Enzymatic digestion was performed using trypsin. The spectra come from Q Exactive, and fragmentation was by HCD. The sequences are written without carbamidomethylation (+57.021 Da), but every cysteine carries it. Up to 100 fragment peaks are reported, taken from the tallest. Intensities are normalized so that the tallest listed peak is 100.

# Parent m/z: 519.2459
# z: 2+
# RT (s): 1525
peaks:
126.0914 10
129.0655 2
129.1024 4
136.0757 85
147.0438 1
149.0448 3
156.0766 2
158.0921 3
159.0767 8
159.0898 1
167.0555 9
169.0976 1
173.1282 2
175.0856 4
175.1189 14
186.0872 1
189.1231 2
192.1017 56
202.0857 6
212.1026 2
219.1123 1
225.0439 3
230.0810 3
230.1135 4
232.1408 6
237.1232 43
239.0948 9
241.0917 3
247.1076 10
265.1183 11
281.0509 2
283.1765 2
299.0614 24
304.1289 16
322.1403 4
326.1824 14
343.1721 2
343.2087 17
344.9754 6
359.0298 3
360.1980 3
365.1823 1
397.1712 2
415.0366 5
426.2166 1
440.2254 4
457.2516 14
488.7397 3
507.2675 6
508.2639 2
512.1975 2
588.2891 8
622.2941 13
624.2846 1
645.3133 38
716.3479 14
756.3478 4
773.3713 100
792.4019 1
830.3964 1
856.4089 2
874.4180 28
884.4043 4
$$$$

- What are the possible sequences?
  YTGAGMNPAR 99%

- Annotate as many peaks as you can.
  175.1189 -> y(1)+; 343.2087 -> y(3)+; 457.2516 -> y(4)+; 588.2891 -> y(5)+; 645.3133 -> y(6)+; 716.3479 -> y(7)+; 773.3713 -> y(8)+; 874.4180 -> y(9)+; 265.1183 -> b(2)+; 322.1403 -> b(3)+; 158.0921 -> y(1)-NH3+; 326.1824 -> y(3)-NH3+; 440.2254 -> y(4)-NH3+; 756.3478 -> y(8)-NH3+; 856.4089 -> y(9)-H2O+; 247.1076 -> b(2)-H2O+; 304.1289 -> b(3)-H2O+; 237.1232 -> a(2)+; 129.0655 -> GA internal; 159.0767 -> TG internal; 169.0976 -> PA internal; 186.0872 -> GAG internal; 212.1026 -> NP internal; 230.1135 -> TGA internal; 136.0757 -> immonium Y

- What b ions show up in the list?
  b2 and b3.

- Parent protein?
  Lens fiber major intrinsic protein (MIP, P30301), residues 178 to 187.

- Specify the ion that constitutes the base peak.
  m/z 773.3713 represents y(8)+, namely the last 8 residues (GAGMNPAR), charge 1+.

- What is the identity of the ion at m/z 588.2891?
  m/z 588.2891 represents y(5)+, namely the last 5 residues (MNPAR), charge 1+.